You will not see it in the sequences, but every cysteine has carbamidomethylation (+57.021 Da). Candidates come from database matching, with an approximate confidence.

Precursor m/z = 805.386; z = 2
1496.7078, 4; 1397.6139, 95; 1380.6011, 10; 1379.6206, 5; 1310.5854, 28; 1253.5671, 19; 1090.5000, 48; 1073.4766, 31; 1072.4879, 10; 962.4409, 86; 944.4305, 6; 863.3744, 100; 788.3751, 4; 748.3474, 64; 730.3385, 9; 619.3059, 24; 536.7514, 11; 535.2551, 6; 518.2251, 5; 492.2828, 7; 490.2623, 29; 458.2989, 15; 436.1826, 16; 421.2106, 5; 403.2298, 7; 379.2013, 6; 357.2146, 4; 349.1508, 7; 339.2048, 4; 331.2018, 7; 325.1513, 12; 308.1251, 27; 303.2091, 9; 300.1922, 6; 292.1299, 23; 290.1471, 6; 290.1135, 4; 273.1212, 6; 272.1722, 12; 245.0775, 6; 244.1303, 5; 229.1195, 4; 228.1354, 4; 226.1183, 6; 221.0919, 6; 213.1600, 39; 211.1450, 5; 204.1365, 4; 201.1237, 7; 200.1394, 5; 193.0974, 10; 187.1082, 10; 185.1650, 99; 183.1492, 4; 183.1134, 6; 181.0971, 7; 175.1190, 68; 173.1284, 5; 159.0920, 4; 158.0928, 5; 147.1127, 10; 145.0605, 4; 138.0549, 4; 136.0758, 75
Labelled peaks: 863.37 = y7+; 185.17 = a2+; 1397.61 = y12+; 962.44 = y8+; 136.08 = imm(Y); 175.12 = y1+; 748.35 = y6+; 1090.50 = y9+; 213.16 = b2+; 1073.48 = y9-NH3+; 490.26 = y4+; 1310.59 = y11+; 308.13 = internal-SGY; 619.31 = y5+; 292.13 = internal-YQ; 1253.57 = y10+; 436.18 = internal-SGYQ; 536.75 = y9-H2O++; 193.10 = internal-GY-CO; 1380.60 = y12-NH3+; 1072.49 = y9-H2O+; 187.11 = internal-VS; 730.34 = y6-H2O+; 349.15 = internal-GYQ; 201.12 = internal-SL; 403.23 = y3+; 273.12 = y2-NH3+; 290.15 = y2+; 300.19 = b3+; 944.43 = y8-H2O+; 245.08 = internal-DE; 226.12 = internal-VSG-H2O; 183.11 = internal-SL-H2O; 221.09 = internal-GY; 1379.62 = y12-H2O+; 200.14 = internal-QV-CO; 158.09 = y1-NH3+; 244.13 = internal-VSG; 173.13 = internal-SL-CO; 145.06 = internal-SG; 339.20 = b4-H2O+; 228.14 = internal-QV; 290.11 = internal-SGY-H2O; 229.12 = internal-LD; 357.21 = b4+
Putative IDs:
#1 LVSGYQVDEESLDR | 99%
Modifications: none
Molecular formula: C68H108N18O27
Monoisotopic mass: 1608.7631 Da
Matched intensity: 89%
Bonds covered: 12 of 13
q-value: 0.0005
Measured neutral mass: 1608.757 Da
Order not fixed by the main ion series: L1-V2

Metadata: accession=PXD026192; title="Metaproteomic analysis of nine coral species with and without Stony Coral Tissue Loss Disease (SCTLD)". Conditions of this sample: organism: Meandrina meandrites; material: coral nubbin (tissue with skeleton). The peptides result from digestion with trypsin. Instrument of acquisition: Orbitrap Fusion Lumos.